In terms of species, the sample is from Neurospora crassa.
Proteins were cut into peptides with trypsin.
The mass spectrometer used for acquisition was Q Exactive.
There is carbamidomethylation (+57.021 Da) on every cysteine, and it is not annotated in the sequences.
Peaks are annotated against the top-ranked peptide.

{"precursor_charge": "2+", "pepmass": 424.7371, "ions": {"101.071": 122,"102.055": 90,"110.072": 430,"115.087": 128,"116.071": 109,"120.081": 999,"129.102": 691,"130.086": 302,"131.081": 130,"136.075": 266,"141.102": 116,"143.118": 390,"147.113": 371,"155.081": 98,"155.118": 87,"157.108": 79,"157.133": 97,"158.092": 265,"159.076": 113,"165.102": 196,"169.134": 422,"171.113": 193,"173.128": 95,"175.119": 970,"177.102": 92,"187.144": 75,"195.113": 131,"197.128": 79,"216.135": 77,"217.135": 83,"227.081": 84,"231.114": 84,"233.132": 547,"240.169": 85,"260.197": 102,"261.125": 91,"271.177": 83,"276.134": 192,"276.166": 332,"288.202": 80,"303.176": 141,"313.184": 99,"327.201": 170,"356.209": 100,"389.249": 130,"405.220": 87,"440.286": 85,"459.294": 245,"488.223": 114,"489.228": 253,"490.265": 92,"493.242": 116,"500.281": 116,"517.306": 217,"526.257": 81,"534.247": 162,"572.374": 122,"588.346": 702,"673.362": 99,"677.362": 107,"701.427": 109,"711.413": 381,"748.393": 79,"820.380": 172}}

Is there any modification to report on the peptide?
Yes, namely oxidation on M1.

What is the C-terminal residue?
Arginine, i.e. R.

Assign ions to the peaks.
y1 +R = 175.12, y2 +I = 288.20, y3 +T = 389.25, y4 +Q = 517.31, y5 +A = 588.35, y6 +I = 701.43, b2 +M[+15.9949]I = 261.13, y1-H2O = 157.11, y1-NH3 = 158.09, y2-NH3 = 271.18, y4-NH3 = 500.28, b2-CH4SO = 197.13, a2 = 233.13, int. IAQ = 313.18, immonium Q = 101.07

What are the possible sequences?
M[+15.9949]IAQTIR (prob. 0.99)